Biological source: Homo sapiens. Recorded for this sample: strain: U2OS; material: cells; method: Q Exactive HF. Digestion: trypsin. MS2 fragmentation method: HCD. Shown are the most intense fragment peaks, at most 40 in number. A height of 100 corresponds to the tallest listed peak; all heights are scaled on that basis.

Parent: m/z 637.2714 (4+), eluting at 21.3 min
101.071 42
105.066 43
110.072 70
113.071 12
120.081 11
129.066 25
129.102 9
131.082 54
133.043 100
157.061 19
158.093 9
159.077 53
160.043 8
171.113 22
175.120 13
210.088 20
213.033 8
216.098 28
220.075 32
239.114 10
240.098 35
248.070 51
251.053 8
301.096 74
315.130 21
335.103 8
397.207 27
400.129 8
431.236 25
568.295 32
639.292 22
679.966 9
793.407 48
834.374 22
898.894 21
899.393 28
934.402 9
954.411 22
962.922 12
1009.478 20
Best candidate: ASC(+57.02)SSQQEFQDHMSEPQHQQR as its M+1 isotope
Probability correct: 0.90
Elemental formula: C101H153N35O39S2 | Share of listed intensity explained: 76% | Organism: Homo sapiens | Neutral mass: 2545.056 Da (M+1 peak)
Annotation:
immonium Q 101.071
immonium H 110.072
immonium F 120.081
a2 131.082
immonium C(cam) 133.043
y1-NH3 158.093
b2 159.077
y1 175.120
internal SQ 216.098
internal SC(+57.02)-CO 220.075
internal SC(+57.02) 248.070
b3-H2O 301.096
internal SC(+57.02)S 335.103
y6^2+ 397.207
y3 431.236
y4 568.295
y10^2+ 639.292
y6 793.407
y13^2+ 834.374
y14^2+ 898.894
y14^2+ isotope 899.393
y15-NH3^2+ 954.411
y15^2+ 962.922
y8 1009.478